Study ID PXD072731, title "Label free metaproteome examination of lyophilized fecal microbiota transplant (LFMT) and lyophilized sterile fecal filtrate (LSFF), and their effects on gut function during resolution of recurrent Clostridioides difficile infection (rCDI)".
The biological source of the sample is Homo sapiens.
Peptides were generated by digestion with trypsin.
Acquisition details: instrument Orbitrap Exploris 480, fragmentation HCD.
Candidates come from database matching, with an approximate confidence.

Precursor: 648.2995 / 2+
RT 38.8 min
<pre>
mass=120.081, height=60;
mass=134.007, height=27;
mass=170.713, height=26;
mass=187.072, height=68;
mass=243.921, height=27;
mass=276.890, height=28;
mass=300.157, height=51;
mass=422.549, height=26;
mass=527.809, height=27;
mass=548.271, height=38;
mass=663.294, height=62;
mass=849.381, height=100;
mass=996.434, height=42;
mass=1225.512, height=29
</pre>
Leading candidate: GELFWDNGETK
Reliability: 85%
Competing matches: none in contention
PTMs: none | Elemental formula: C58H82N14O20 | Error: +1.1 ppm | Backbone bonds with an ion: 5 of 10 | Observed mass: 1294.584 Da | Residues whose order the peaks leave open: G1-E2, N7-K11
Fragment ions:
y7+	849.381
b2+	187.072
y6+	663.294
imm. F	120.081
b3+	300.157
y8+	996.434
y5+	548.271